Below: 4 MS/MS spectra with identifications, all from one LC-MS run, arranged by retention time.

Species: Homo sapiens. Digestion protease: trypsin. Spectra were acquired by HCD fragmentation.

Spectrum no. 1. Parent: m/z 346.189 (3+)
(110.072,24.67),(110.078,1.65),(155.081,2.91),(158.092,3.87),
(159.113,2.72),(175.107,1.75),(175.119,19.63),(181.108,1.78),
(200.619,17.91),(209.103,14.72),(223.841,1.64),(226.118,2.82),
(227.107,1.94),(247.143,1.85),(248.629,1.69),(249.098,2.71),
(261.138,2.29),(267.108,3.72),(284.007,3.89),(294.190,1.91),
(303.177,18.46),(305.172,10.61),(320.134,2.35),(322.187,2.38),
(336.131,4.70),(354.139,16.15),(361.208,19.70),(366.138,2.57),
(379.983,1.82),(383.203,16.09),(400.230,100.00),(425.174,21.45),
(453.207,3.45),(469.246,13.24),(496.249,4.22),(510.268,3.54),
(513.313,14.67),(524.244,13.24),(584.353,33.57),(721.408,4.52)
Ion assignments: 175.119 = y1 | 303.177 = y3 | 400.230 = y4 | 200.619 = y4++ | 513.313 = y5 | 584.353 = y6 | 721.408 = y7 | 361.208 = y7++ | 469.246 = y9++ | 453.207 = b4 | 227.107 = b4++ | 524.244 = b5 | 158.092 = y1-NH3 | 383.203 = y4-NH3 | 159.113 = a2 | 496.249 = a5 | 155.081 = int PG | 181.108 = int HA-CO | 209.103 = int HA | 226.118 = int PGA | 249.098 = int EH-H2O | 267.108 = int EH | 322.187 = int HAI | 336.131 = int SEH-H2O | 354.139 = int SEH | 425.174 = int SEHA | 110.072 = Imm-H
Ranking:
1) VSEHAIPGAR - 0.99
Cleavages seen: 7 of 9

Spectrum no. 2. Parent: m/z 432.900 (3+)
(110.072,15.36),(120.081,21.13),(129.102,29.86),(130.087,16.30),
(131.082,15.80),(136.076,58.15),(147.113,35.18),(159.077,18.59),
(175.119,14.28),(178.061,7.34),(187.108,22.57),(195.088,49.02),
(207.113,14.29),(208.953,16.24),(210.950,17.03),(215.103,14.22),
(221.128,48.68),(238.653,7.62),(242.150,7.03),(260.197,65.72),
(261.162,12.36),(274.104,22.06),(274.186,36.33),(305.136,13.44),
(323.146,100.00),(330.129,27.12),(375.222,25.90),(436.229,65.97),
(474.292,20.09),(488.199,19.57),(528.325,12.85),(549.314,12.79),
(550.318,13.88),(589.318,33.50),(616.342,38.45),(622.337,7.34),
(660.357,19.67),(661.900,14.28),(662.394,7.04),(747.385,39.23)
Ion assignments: 147.113 = y1 | 260.197 = y2 | 375.222 = y3 | 474.292 = y4 | 589.318 = y5 | 660.357 = y6 | 747.385 = y7 | 195.088 = b2 | 323.146 = b3 | 436.229 = b4 | 549.314 = b5 | 129.102 = y1-H2O | 130.087 = y1-NH3 | 305.136 = b3-H2O | 131.082 = int SA-CO | 159.077 = int SA | 187.108 = int DV-CO | 215.103 = int DV | 242.150 = int QL | 274.104 = int SAD | 330.129 = int DVD | 110.072 = Imm-H | 550.318 = b5 isotope
Ranking:
1) GHQLLSADVDIK isolated at M+1 - 0.90
Cleavages seen: 10 of 11

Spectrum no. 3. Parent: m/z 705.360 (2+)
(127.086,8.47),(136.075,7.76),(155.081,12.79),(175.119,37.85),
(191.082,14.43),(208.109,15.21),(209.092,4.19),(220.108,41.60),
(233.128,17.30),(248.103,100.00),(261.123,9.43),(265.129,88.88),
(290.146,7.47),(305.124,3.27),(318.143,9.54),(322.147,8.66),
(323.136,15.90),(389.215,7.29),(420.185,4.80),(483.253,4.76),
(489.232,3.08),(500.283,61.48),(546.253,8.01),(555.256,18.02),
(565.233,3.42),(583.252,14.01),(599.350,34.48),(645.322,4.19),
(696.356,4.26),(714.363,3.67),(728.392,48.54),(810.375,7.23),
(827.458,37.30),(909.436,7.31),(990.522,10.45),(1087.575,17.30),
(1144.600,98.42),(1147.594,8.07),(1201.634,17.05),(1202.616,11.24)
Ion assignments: 175.119 = y1 | 290.146 = y2 | 500.283 = y4 | 599.350 = y5 | 728.392 = y6 | 827.458 = y7 | 990.522 = y8 | 1087.575 = y9 | 1144.600 = y10 | 1201.634 = y11 | 209.092 = b2 | 323.136 = b4 | 420.185 = b5 | 583.252 = b6 | 483.253 = y4-NH3 | 191.082 = b2-H2O | 248.103 = b3-H2O | 305.124 = b4-H2O | 565.233 = b6-H2O | 555.256 = a6 | 696.356 = prec-H2O++ | 127.086 = int PG-CO | 155.081 = int PG | 233.128 = int PY-CO | 261.123 = int PY | 318.143 = int GPY | 489.232 = int PYVE | 136.075 = Imm-Y
Ranking:
1) [-17.0265]-QPGGPYVEVPLDR - 0.99
Cleavages seen: 10 of 12

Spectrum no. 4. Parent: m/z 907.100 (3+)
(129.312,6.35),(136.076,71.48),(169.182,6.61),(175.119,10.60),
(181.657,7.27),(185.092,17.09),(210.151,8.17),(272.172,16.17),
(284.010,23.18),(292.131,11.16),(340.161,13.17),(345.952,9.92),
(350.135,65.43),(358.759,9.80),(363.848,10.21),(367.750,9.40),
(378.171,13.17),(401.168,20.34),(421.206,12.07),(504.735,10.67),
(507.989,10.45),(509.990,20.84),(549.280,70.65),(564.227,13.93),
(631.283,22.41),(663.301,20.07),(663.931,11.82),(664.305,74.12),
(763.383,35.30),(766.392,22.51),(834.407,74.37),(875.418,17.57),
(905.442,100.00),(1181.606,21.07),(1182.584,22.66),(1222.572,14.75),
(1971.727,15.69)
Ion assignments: 175.119 = y1 | 272.172 = y2 | 549.280 = y4 | 664.305 = y5 | 763.383 = y6 | 834.407 = y7 | 905.442 = y8 | 1181.606 = y10 | 350.135 = b3 | 564.227 = b5 | 663.301 = b6 | 292.131 = int QY | 340.161 = int PNQ | 631.283 = int PNQYQ | 136.076 = Imm-Y
Ranking:
1) GEYVDVPFPNQYQYIAAVDYNPR isolated at M+1 - 0.85
Cleavages seen: 11 of 22